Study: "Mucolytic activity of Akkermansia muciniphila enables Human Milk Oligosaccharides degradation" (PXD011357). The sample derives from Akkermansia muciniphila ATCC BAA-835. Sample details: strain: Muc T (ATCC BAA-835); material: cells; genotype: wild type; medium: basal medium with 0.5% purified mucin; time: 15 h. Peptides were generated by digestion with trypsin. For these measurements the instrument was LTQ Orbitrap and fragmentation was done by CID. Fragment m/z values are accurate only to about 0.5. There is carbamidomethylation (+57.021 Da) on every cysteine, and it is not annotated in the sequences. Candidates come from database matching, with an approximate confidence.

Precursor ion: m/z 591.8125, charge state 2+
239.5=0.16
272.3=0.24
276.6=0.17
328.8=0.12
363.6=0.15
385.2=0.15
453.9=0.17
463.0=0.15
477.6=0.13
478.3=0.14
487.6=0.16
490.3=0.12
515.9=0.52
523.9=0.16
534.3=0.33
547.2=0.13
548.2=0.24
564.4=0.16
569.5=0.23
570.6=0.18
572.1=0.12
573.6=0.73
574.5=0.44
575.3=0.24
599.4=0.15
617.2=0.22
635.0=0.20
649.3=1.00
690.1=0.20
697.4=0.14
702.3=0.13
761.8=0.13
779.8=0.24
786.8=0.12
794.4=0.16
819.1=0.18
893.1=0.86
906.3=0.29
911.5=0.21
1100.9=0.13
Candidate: EFSGITYLPR [99%]
Elemental formula: C55H83N13O16; Monoisotopic mass: 1181.6081 Da; Error: +2.0 ppm; Matched intensity: 33%; Bond coverage: 6 of 9; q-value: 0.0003; Protein: beta-galactosidase (Amuc_0824, B2UQC2); Measured neutral mass: 1181.610 Da
Fragment assignments: y2 at 272.3, y3 at 385.2, y8++ at 453.9, b5 at 534.3, y4 at 548.2, b6-H2O at 617.2, b6 at 635.0, y5 at 649.3, y7 at 819.1, y8 at 906.3, b8 at 911.5